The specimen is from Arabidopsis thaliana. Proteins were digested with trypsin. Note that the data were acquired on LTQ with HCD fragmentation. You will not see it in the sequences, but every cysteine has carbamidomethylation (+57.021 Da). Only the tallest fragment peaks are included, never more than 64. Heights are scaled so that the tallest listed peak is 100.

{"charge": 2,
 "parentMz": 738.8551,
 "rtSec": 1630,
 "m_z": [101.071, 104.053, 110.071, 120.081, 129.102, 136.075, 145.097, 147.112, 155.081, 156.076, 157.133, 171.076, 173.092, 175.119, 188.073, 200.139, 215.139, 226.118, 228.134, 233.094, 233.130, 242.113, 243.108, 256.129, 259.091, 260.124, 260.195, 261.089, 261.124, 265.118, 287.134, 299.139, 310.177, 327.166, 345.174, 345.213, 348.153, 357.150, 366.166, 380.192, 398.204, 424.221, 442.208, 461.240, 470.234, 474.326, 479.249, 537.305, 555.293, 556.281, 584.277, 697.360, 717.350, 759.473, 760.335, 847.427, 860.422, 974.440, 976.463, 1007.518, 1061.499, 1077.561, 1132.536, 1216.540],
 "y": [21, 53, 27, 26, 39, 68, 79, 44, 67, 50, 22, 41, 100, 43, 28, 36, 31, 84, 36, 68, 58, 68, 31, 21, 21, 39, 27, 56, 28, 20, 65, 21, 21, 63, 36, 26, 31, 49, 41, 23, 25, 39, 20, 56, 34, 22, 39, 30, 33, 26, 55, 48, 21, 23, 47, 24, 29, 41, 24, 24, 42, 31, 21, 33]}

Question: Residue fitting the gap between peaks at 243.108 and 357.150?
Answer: The gap amounts to 114.042; the matching residue is asparagine (N) at residue mass 114.043.

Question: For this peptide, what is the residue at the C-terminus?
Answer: Histidine, H.

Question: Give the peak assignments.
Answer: 156.08: y1 | 243.11: y2 | 357.15: y3 | 470.23: y4 | 584.28: y5 | 697.36: y6 | 860.42: y7 | 1061.50: y9 | 1132.54: y10 | 173.09: b2 | 345.17: b4 | 155.08: b2-H2O | 226.12: b3-H2O | 327.17: b4-H2O | 398.20: b5-H2O | 145.10: a2 | 242.11: internal TAS-H2O | 260.12: internal TAS | 110.07: immonium H | 136.08: immonium Y

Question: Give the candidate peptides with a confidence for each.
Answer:
1. ATATASNYLNLNSH, high, 99%

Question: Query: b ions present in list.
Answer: b2 and b4.

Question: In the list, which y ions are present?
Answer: y1, y2, y3, y4, y5, y6, y7, y9 and y10.

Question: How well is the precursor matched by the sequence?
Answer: With a calculated m/z of 738.8575, the error comes to -3.3 ppm.